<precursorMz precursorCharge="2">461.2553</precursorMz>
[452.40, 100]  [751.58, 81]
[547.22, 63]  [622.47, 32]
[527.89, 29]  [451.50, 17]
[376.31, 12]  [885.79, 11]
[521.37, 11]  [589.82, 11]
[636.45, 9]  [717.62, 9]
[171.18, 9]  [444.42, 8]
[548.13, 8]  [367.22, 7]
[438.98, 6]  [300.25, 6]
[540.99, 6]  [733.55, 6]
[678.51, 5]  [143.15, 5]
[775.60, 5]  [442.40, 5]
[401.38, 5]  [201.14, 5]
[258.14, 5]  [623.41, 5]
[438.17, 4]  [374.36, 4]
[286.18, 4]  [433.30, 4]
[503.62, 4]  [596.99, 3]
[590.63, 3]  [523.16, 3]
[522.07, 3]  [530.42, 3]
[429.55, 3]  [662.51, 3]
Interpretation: GLETFNIK
Estimated confidence: 99%
Formula: C42H68N10O13
Calculated monoisotopic mass: 920.4967 Da
Error: -0.7 ppm
Intensity explained: 55%
Peptide ends: one end was not made by the enzyme
Order not shown by the fragments: G1-L2
Assignments:
[452.40, 100][precursor-H2O++]  [751.58, 81][y6+]
[547.22, 63][unknown]  [622.47, 32][y5+]
[527.89, 29][unknown]  [451.50, 17][unknown]
[376.31, 12][y6++]  [885.79, 11][unknown]
[521.37, 11][y4+]  [589.82, 11][unknown]
[636.45, 9][unknown]  [717.62, 9][unknown]
[171.18, 9][b2+]  [444.42, 8][unknown]
[548.13, 8][unknown]  [367.22, 7][unknown]
[438.98, 6][unknown]  [300.25, 6][b3+]
[540.99, 6][unknown]  [733.55, 6][y6-H2O+]
[678.51, 5][unknown]  [143.15, 5][a2+]
[775.60, 5][b7+]  [442.40, 5][unknown]
[401.38, 5][b4+]  [201.14, 5][unknown]
[258.14, 5][unknown]  [623.41, 5][y5+ 13C]
[438.17, 4][unknown]  [374.36, 4][y3+]
[286.18, 4][unknown]  [433.30, 4][unknown]
[503.62, 4][unknown]  [596.99, 3][unknown]
[590.63, 3][unknown]  [523.16, 3][unknown]
[522.07, 3][unknown]  [530.42, 3][b5-H2O+]
[429.55, 3][unknown]  [662.51, 3][b6+]

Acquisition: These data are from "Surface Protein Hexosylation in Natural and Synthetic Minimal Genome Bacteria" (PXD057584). The study's record names Mycoplasmoides genitalium G37 and Mycoplasma mycoides subsp. capri str. GM12. Stationary-phase cells grown in SP4 with maltose, PBS-washed, osmotically lysed, membranes pelleted at 36,000 x g; Rapigest, reduction/alkylation, trypsin/Lys-C digest, C18 cleanup; nanoLC C18 on Orbitrap Velos Pro, top-18 CID DDA. Sample details: strain: JCVI-Syn3A; material: membrane-enriched cell fraction; genotype: synthetic minimal genome; medium: SP4 medium with 3 mg/mL maltose; time: stationary phase; extract: trypsin/Lys-C digest, C18 cleanup. Proteolytic enzyme: trypsin. Instrument = LTQ Orbitrap Velos Pro. Fragment masses are of low resolution, good to about 0.5 m/z.